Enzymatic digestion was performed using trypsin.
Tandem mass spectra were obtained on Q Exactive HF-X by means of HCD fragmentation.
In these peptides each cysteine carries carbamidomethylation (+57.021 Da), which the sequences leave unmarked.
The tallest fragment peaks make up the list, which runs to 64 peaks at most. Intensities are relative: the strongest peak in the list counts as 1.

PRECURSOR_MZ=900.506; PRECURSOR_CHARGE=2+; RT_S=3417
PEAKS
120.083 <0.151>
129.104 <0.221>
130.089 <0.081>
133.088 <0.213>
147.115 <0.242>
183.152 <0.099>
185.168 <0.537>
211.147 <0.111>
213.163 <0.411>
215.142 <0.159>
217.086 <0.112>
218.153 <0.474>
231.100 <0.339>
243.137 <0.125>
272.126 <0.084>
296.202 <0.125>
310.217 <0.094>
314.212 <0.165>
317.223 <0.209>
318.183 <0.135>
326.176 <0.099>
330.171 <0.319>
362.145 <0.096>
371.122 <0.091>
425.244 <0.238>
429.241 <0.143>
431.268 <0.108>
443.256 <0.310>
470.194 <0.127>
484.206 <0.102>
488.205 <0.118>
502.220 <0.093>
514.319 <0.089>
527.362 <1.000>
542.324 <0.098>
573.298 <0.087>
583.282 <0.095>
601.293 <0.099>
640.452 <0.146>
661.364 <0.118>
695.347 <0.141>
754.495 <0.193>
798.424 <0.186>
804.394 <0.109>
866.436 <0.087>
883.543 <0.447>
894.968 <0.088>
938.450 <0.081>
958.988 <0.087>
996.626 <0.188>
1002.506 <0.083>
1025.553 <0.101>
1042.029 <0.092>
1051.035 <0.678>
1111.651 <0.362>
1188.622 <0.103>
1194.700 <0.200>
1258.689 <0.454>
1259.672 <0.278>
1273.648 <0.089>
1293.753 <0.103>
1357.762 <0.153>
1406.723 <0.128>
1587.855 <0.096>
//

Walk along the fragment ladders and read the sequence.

Given a precursor m/z of 900.506 and a charge of 2+, the neutral mass equals 1798.997 Da.

From a start of water plus a proton (19.018), the y ions read from the C-terminal end:
y1 147.115: +128.097 = K
y2 218.153: +71.038 = A
y3 317.223: +99.070 = V
y5 527.362: +210.139 = a gap that fits L/I + P (order open)
y6 640.452: +113.090 = L/I
y7 754.495: +114.043 = N
y8 883.543: +129.048 = E
y9 996.626: +113.083 = L/I
y10 1111.651: +115.025 = D
y11 1258.689: +147.038 = M(+15.99)
y12 1357.762: +99.073 = V
y14 1587.855: +230.093 = a gap that fits E + T, or M + V (order open)
What is left from the last y ion to MH+: 212.15 = a gap that fits L/I + V (order open)

Starting from a proton (1.007), the b series reads from the N-terminus:
b2 213.163: +212.156 = a gap that fits L/I + V (order open)
b3 314.212: +101.049 = T
b4 443.256: +129.044 = E
b5 542.324: +99.068 = V
b7 804.394: +262.070 = a gap that fits D + M(+15.99), or M + M (order open)
b? 1273.648: +469.254 = a stretch of undetermined residues

Combined: (212.156 Da)TEVM[+15.9949]DLENL(210.139 Da)VAK. These steps give only the mass of each gap. L = Leu or Ile.

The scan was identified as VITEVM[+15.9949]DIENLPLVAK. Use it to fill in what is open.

212.156 Da is VI, whose residues add up to 212.152.
210.139 Da is PL, whose residues add up to 210.137.
The peptide's calculated mass is 1798.975 Da.

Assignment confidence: 0.99
Peaks accounted for:
147.115,y1
218.153,y2
317.223,y3
527.362,y5
640.452,y6
754.495,y7
883.543,y8
996.626,y9
1111.651,y10
1258.689,y11
1357.762,y12
1587.855,y14
213.163,b2
314.212,b3
443.256,b4
542.324,b5
804.394,b7
1273.648,b11
129.104,y1-H2O
130.089,y1-NH3
1293.753,y12-CH4SO
296.202,b3-H2O
425.244,b4-H2O
185.168,a2
183.152,internal LP-CO
211.147,internal LP
215.142,internal IT
231.100,internal TE
243.137,internal IE
310.217,internal PLV
330.171,internal TEV
362.145,internal VM[+15.9949]D